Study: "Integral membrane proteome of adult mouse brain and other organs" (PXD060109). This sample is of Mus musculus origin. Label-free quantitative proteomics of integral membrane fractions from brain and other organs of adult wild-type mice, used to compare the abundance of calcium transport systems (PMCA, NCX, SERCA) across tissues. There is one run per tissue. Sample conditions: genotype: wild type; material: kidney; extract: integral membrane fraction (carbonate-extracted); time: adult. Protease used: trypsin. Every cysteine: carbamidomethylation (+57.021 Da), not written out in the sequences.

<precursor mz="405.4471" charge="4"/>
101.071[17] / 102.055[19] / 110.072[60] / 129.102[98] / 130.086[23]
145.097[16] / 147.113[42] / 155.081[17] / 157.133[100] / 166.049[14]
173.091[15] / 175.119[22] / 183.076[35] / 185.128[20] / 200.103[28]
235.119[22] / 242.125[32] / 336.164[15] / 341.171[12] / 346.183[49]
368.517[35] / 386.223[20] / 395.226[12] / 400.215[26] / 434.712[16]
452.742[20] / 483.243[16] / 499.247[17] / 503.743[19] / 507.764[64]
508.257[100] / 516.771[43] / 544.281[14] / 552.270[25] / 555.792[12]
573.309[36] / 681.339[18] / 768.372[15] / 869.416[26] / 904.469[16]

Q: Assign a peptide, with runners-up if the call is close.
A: AQATGSPHTSPTHGGGR (confidence 99%)

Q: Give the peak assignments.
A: y1 +R at 175.12, y4 +GGG at 346.18, y5 +H at 483.24, y5++ at 242.13, y7 +PT at 681.34, y7++ at 341.17, y8 +S at 768.37, y9 +T at 869.42, y10++ +H at 503.74, y10+++ at 336.16, y11++ +P at 552.27, y11+++ at 368.52, b2 +AQ at 200.10, b2-NH3 at 183.08, Q immonium at 101.07, H immonium at 110.07

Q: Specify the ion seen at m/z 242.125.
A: That peak, m/z 242.125, is y5++: the last 5 residues (HGGGR), charge 2+.

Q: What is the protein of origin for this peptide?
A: Dystrobrevin beta (Dtnb, O70585), residues 519 to 535.

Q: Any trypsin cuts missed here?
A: Count: 0.